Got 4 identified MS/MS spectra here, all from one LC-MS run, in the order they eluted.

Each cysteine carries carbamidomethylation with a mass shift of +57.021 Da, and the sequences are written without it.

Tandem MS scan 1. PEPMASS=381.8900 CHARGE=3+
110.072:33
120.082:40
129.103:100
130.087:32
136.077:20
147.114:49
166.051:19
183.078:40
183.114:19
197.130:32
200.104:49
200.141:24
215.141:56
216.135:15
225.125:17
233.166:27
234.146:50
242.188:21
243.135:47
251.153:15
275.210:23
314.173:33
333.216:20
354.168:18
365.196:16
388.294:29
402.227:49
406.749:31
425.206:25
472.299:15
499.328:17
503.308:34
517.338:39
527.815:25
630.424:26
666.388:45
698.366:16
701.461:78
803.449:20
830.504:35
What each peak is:
- y1, 147.114
- y2, 275.210
- y3, 388.294
- y4, 517.338
- y5, 630.424
- y6, 701.461
- y7, 830.504
- y8++, 472.299
- b2, 200.104
- y1-H2O, 129.103
- y1-NH3, 130.087
- y4-H2O, 499.328
- y7-H2O++, 406.749
- y9-NH3++, 527.815
- b2-NH3, 183.078
- b4-NH3, 425.206
- internal LEA, 314.173
Best match: AQLEALELKK at M+1 [85%]; else other [15%]
Bond coverage: 8 of 9
From protein: Probable helicase with zinc finger domain (HELZ, P42694)
Taxon: Homo sapiens
Residues the ladder does not order: A1-Q2

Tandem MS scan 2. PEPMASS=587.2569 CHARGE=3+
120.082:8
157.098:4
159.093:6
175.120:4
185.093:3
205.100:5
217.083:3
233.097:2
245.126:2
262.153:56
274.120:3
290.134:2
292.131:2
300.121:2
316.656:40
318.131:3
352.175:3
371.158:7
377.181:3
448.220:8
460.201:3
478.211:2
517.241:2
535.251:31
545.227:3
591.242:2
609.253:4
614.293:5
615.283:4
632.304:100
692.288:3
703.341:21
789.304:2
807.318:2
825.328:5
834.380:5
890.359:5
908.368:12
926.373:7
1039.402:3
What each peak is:
- y1, 175.120
- y2, 262.153
- y3, 377.181
- y4, 448.220
- y5, 535.251
- y6, 632.304
- y6++, 316.656
- y7, 703.341
- y7++, 352.175
- y8, 834.380
- b2, 205.100
- b3, 292.131
- b4, 478.211
- b5, 609.253
- b7, 825.328
- b8, 926.373
- y2-NH3, 245.126
- y5-H2O, 517.241
- y6-H2O, 614.293
- y6-NH3, 615.283
- b3-H2O, 274.120
- b4-H2O, 460.201
- b5-H2O, 591.242
- b6-H2O, 692.288
- b7-H2O, 807.318
- b8-H2O, 908.368
- b9-H2O, 1039.402
- internal PS-CO, 157.098
- internal PS, 185.093
- internal TD, 217.083
- internal MT, 233.097
- internal WM-CO, 290.134
- internal WM, 318.131
- internal PSAD, 371.158
- Imm-F, 120.082
- Imm-W, 159.093
Best match: FGSWMTDTMAPSADSR [99%]
Bond coverage: 13 of 15
From protein: Noelin-2 (OLFM2, O95897)
Taxon: Homo sapiens
Residues the ladder does not order: F1-G2, T6-D7

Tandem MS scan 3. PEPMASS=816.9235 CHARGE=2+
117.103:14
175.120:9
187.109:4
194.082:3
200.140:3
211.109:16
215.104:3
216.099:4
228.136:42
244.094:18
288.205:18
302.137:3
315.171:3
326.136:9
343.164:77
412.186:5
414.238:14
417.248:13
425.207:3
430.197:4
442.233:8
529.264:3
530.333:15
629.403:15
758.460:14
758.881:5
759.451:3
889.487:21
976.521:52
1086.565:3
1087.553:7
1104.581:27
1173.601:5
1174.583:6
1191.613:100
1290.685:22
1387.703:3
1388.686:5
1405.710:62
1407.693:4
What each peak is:
- y1, 175.120
- y2, 288.205
- y3, 417.248
- y4, 530.333
- y5, 629.403
- y7, 889.487
- y8, 976.521
- y9, 1104.581
- y10, 1191.613
- y11, 1290.685
- y12, 1405.710
- b2, 228.136
- b3, 343.164
- b4, 442.233
- b5, 529.264
- y9-H2O, 1086.565
- y9-NH3, 1087.553
- y10-H2O, 1173.601
- y10-NH3, 1174.583
- y12-H2O, 1387.703
- y12-NH3, 1388.686
- y13-NH3++, 758.881
- b2-NH3, 211.109
- b3-NH3, 326.136
- b4-NH3, 425.207
- a2, 200.140
- a3, 315.171
- a4, 414.238
- internal VS, 187.109
- internal N(+0.98)V, 215.104
- internal SQ, 216.099
- internal QN(+0.98), 244.094
- internal N(+0.98)VS, 302.137
- internal QN(+0.98)VS, 430.197
Best match: VQN(+0.98)VSQSMEVLELR [99%]
Bond coverage: 11 of 13
From protein: Noelin-2 (OLFM2, O95897)
Taxon: Homo sapiens
Residues the ladder does not order: V1-Q2, M8-E9

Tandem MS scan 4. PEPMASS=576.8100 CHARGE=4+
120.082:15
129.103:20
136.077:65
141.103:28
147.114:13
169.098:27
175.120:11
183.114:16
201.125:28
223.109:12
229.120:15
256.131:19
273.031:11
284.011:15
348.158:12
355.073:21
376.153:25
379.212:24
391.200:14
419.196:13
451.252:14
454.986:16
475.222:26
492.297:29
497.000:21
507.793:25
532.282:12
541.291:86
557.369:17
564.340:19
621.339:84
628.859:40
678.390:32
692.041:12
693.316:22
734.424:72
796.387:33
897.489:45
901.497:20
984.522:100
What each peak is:
- y1, 175.120
- y3, 379.212
- y4, 492.297
- y5, 621.339
- y6, 734.424
- y7, 897.489
- y8, 984.522
- y9++, 541.291
- y9-H2O++, 532.282
- internal AP-CO, 141.103
- internal AP, 169.098
- internal APS, 256.131
- internal PSY, 348.158
- internal APSY, 419.196
- Imm-F, 120.082
- Imm-Y, 136.077
Best match: (+42.01)-IQIGTQAIERAPSYIEIFGR [90%]
Bond coverage: 8 of 19
From protein: E3 ubiquitin-protein ligase UBR4 (UBR4, Q5T4S7)
Taxon: Homo sapiens
Residues the ladder does not order: I1-A11, F18-G19

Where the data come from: Species of origin: Homo sapiens. The proteins were cleaved with trypsin. Fragmentation used: HCD.